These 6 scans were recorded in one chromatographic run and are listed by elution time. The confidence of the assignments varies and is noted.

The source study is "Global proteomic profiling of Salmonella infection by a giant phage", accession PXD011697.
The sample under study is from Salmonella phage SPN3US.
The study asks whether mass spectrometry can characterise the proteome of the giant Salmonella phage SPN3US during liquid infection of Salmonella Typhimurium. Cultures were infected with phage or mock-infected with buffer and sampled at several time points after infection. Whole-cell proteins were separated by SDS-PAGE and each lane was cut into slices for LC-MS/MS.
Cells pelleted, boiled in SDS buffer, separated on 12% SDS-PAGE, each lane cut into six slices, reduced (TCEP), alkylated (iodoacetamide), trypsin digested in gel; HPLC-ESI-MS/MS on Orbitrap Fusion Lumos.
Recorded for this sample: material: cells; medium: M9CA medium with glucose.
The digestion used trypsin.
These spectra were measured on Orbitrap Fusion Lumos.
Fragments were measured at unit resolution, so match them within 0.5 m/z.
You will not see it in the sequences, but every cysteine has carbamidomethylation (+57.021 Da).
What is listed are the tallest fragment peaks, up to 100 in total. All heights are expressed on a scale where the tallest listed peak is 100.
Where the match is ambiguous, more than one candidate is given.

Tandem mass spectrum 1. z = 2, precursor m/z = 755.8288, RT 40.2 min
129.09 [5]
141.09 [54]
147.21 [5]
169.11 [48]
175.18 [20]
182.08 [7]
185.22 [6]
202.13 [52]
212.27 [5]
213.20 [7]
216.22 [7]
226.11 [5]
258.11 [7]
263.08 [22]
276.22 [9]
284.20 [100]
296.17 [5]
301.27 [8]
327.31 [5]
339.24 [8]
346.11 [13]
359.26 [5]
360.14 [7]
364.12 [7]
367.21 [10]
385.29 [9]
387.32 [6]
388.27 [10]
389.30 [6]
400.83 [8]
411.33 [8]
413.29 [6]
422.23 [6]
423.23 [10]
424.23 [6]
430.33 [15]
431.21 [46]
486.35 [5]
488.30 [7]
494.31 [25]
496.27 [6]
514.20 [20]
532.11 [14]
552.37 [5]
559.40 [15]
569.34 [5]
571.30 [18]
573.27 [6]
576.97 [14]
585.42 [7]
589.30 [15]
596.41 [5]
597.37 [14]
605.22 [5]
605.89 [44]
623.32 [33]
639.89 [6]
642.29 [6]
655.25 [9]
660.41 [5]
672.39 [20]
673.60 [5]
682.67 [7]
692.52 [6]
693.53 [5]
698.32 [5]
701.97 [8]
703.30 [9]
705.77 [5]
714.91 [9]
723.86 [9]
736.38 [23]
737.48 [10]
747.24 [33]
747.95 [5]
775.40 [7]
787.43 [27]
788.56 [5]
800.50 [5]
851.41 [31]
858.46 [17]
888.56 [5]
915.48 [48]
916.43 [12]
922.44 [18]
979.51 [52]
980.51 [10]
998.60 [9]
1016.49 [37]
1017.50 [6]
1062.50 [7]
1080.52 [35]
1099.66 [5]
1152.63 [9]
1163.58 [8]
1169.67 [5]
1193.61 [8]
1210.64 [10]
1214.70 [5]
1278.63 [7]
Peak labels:
m/z 175.18: y1
m/z 185.22: b2
m/z 258.11: y2-H2O
m/z 276.22: y2
m/z 413.29: b4-H2O
m/z 423.23: y3
m/z 431.21: b4
m/z 494.31: y4
m/z 514.20: b5-H2O
m/z 532.11: b5
m/z 571.30: b6-H2O
m/z 589.30: b6
m/z 597.37: y11-H2O²⁺
m/z 605.22: y5-H2O
m/z 623.32: y5
m/z 642.29: b7-H2O
m/z 660.41: b7
m/z 736.38: y6
m/z 737.48: y6 isotope
m/z 747.24: p-H2O²⁺
m/z 775.40: b8
m/z 851.41: y7
m/z 888.56: b9
m/z 922.44: y8
m/z 979.51: y9
m/z 980.51: y9 isotope
m/z 1017.50: b10
m/z 1062.50: y10-H2O
m/z 1080.52: y10
m/z 1193.61: y11-H2O
Top candidate: [+42.0106]-AADMTGADIEAM[+15.9949]TR
Certainty: strong, 85%

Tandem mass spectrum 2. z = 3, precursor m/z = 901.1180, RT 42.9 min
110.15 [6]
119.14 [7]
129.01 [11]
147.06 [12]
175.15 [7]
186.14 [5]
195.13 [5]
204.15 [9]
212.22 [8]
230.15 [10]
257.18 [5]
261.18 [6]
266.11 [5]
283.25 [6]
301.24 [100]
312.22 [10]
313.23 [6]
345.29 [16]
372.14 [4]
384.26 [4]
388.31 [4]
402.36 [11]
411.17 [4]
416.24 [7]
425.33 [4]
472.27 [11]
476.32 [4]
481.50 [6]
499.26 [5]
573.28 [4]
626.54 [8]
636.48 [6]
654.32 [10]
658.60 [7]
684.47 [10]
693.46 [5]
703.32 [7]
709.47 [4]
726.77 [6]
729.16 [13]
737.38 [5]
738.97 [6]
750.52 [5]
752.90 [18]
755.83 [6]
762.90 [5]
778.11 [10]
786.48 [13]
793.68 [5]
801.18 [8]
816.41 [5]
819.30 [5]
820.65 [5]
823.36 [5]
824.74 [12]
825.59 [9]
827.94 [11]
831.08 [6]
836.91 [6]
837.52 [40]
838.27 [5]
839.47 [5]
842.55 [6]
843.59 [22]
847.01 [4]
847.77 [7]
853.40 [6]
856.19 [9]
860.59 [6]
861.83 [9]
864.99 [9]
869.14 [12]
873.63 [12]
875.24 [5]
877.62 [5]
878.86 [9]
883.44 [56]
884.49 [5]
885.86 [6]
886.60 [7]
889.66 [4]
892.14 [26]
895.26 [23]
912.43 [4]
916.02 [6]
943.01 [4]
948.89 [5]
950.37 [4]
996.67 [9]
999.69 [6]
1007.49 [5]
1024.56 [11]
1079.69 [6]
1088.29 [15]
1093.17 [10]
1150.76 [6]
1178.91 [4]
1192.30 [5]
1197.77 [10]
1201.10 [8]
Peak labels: -
Top candidate: none found

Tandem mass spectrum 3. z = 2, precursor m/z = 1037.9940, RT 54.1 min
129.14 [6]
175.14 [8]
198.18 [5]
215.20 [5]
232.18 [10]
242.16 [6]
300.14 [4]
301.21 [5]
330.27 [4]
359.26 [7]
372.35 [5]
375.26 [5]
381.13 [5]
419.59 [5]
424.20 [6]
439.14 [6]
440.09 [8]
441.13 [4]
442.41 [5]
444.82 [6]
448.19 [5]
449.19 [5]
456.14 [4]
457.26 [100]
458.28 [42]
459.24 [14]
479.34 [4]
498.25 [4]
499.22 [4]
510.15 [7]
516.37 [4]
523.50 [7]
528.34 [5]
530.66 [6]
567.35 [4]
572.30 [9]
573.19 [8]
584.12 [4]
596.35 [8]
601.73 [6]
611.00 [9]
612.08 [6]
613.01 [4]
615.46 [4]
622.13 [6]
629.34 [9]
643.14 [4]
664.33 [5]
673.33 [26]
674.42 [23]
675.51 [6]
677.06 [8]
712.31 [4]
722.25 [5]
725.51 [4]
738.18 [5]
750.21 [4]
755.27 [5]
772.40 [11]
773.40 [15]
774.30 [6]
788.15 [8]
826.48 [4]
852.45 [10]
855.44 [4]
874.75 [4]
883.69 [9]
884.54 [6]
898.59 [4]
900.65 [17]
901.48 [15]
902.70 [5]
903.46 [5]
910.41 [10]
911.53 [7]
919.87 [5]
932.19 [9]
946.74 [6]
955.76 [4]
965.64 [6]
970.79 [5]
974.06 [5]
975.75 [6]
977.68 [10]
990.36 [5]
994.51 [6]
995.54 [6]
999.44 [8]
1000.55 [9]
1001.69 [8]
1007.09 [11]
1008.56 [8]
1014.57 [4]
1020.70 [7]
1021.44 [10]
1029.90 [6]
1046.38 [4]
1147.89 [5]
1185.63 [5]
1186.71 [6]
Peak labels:
m/z 175.14: y1
m/z 215.20: b2
m/z 232.18: y2
m/z 301.21: a3
m/z 457.26: y4
m/z 458.28: y4 isotope
m/z 572.30: y5
m/z 629.34: b6
m/z 673.33: y6
m/z 772.40: y7
m/z 788.15: y14²⁺
m/z 900.65: y8
m/z 999.44: y9
Top candidate: LTNN[+0.9840]GQFDGQVQVTDPQGR
Certainty: weak, 40%
Other candidates: LTN[+0.9840]NGQFDGQVQVTDPQGR [very weak, 25%]; LTNNGQFDGQVQVTDPQ[+0.9840]GR [very weak, 10%]; LTNNGQFDGQVQ[+0.9840]VTDPQGR [very weak, 5%]

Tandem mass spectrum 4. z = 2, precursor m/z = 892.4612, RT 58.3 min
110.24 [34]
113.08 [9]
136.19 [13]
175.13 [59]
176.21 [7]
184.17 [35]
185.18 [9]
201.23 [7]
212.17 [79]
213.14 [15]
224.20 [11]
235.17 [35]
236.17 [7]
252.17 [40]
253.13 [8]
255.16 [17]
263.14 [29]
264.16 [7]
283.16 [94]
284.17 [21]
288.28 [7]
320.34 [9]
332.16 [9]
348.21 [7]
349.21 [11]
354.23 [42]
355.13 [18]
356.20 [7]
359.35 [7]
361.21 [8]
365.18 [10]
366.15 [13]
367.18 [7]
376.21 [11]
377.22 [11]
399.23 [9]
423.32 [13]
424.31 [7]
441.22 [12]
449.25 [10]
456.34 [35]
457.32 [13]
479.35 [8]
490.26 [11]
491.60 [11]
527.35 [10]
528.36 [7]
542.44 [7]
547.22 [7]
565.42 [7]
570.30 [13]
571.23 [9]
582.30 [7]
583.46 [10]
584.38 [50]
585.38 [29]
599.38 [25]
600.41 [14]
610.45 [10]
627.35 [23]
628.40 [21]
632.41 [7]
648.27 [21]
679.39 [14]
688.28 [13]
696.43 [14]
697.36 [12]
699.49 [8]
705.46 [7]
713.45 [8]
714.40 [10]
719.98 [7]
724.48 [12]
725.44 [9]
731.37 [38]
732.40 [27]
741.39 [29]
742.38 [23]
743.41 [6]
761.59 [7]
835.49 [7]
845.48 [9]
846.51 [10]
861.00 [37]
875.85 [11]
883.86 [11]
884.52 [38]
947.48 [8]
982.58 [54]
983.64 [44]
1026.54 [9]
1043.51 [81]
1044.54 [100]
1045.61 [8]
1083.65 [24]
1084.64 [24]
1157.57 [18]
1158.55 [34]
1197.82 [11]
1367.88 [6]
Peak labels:
m/z 113.08: a1
m/z 175.13: y1
m/z 184.17: a2
m/z 212.17: b2
m/z 255.16: a3
m/z 283.16: b3
m/z 288.28: y2
m/z 354.23: b4
m/z 359.35: y3
m/z 423.32: b5-H2O
m/z 441.22: b5
m/z 456.34: y4
m/z 457.32: y4 isotope
m/z 542.44: y9²⁺
m/z 570.30: b6-H2O
m/z 584.38: y5
m/z 699.49: y6
m/z 713.45: b13²⁺
m/z 982.58: y8
m/z 1083.65: y9
Top candidate: [+26.0157]-NAAASM[+15.9949]ITPWDKPAIR
Certainty: strong, 85%

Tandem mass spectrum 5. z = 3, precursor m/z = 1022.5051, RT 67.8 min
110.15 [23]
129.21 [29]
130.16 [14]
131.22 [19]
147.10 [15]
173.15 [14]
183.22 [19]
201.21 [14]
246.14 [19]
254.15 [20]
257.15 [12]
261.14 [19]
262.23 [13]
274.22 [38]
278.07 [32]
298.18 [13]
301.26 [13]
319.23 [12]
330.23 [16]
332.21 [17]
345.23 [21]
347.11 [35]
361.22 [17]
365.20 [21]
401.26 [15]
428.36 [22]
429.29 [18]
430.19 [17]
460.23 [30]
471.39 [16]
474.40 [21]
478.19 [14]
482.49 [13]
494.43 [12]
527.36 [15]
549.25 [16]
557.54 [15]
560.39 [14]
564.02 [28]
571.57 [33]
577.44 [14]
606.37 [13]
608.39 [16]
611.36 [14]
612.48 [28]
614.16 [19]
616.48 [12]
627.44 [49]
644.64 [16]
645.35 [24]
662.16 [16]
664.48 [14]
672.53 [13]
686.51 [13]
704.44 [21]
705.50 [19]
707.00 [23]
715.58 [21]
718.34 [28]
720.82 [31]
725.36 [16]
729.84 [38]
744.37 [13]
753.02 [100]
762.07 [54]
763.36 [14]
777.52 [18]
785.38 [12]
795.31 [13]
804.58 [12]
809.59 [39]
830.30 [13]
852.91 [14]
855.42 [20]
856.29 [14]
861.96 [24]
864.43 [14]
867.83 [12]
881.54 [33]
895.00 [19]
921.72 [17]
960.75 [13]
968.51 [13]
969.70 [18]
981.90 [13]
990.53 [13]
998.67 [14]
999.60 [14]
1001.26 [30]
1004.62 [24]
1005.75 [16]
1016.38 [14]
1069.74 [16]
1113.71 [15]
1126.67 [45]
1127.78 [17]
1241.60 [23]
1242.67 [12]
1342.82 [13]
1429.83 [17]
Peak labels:
m/z 110.15: imm(H)
m/z 147.10: y1
m/z 246.14: a2
m/z 261.14: y2
m/z 274.22: b2
m/z 345.23: b3
m/z 471.39: y4
m/z 474.40: b4
m/z 564.02: y10²⁺
m/z 571.57: b9²⁺
m/z 611.36: b5
m/z 627.44: y5
m/z 715.58: y13²⁺
m/z 718.34: b11²⁺
m/z 725.36: b6
m/z 762.07: b12²⁺
m/z 809.59: b13-H2O²⁺
m/z 855.42: y7
m/z 856.29: y7 isotope
m/z 861.96: b14²⁺
m/z 881.54: b7
m/z 968.51: y8
m/z 998.67: b17²⁺
m/z 1016.38: p-H2O³⁺
m/z 1069.74: y9
m/z 1126.67: y10
m/z 1127.78: y10 isotope
m/z 1241.60: y11
m/z 1242.67: y11 isotope
m/z 1342.82: y12
m/z 1429.83: y13
Top candidate: LCAEHNRPYM[+15.9949]FSISTN[+0.9840]GTLLDRPLNK as its M+1 isotope
Certainty: strong, 90%

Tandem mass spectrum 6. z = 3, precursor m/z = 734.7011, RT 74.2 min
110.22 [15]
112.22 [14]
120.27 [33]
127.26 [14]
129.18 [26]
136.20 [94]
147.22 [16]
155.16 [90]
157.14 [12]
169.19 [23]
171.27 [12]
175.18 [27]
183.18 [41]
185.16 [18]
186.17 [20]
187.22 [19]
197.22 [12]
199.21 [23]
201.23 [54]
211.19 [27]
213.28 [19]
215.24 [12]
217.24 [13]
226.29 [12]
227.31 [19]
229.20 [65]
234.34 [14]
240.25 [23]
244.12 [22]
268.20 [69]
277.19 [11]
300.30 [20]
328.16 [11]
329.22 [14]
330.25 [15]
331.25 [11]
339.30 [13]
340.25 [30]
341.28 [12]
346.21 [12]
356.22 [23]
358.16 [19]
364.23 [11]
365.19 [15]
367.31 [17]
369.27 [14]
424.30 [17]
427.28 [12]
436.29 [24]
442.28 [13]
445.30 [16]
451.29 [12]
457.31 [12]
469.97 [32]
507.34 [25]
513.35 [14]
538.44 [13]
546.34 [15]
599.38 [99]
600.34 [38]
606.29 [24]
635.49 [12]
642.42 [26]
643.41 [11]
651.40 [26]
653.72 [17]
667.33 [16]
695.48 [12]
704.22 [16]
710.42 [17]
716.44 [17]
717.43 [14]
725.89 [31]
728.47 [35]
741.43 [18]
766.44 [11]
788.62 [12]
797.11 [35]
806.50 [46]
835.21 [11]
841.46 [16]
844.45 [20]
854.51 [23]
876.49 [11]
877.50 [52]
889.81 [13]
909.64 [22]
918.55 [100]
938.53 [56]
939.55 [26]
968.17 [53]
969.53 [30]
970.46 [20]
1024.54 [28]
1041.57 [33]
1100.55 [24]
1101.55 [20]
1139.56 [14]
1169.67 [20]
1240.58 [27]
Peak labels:
m/z 110.22: imm(H)
m/z 120.27: imm(F)
m/z 136.20: imm(Y)
m/z 155.16: b2
m/z 157.14: y1-H2O
m/z 175.18: y1
m/z 240.25: a3
m/z 268.20: b3
m/z 367.31: b4
m/z 424.30: b5
m/z 451.29: y3
m/z 469.97: y12³⁺
m/z 538.44: y4
m/z 651.40: y5
m/z 667.33: b8
m/z 766.44: y6
m/z 797.11: y14²⁺
m/z 854.51: y15²⁺
m/z 876.49: b18²⁺
m/z 918.55: y17²⁺
m/z 968.17: y18²⁺
m/z 1024.54: y19²⁺ or y9-NH3
m/z 1041.57: y9
m/z 1169.67: y10
Top candidate: [+26.0157]-AGIVGADGQTHQGAFDLSYLR
Certainty: strong, 90%